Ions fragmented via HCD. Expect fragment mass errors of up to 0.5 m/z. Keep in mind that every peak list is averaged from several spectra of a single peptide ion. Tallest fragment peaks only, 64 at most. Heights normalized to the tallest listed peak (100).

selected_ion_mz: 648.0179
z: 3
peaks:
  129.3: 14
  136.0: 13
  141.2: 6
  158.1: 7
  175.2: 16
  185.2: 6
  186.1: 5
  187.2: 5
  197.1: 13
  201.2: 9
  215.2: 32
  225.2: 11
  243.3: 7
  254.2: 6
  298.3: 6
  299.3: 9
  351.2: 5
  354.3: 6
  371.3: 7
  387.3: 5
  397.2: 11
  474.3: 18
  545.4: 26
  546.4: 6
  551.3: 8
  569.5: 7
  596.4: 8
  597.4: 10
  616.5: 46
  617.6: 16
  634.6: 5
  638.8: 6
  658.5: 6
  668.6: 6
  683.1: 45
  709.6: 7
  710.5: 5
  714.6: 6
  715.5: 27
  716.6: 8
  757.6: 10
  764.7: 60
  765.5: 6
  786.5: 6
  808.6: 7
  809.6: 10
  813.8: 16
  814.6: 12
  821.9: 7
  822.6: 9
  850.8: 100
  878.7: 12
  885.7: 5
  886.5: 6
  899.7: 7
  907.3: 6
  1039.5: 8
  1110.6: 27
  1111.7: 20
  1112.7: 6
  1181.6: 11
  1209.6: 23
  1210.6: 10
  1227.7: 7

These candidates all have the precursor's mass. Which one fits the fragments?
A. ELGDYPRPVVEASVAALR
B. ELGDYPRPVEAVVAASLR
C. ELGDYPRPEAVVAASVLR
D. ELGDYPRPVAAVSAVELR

C
The matched b and y ions number 11 for A, 13 for B, 17 for C and 10 for D.

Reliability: 0.99
Explained peaks:
850.8: y16²⁺
764.7: y14²⁺
616.5: y6
683.1: y13²⁺
215.2: a2
1110.6: b10-H2O
715.5: y7
545.4: y5
1209.6: b11-H2O
474.3: y4
175.2: y1
617.6: y6 M+1
136.0: Y immonium
225.2: b2-H2O
397.2: b4-H2O
1210.6: b11-H2O M+1
716.6: y7 M+1
1039.5: b9-H2O
158.1: y1-NH3
1227.7: b11
243.3: b2
907.3: y17²⁺
546.4: y5 M+1
634.6: y12²⁺
885.7: y9
387.3: y3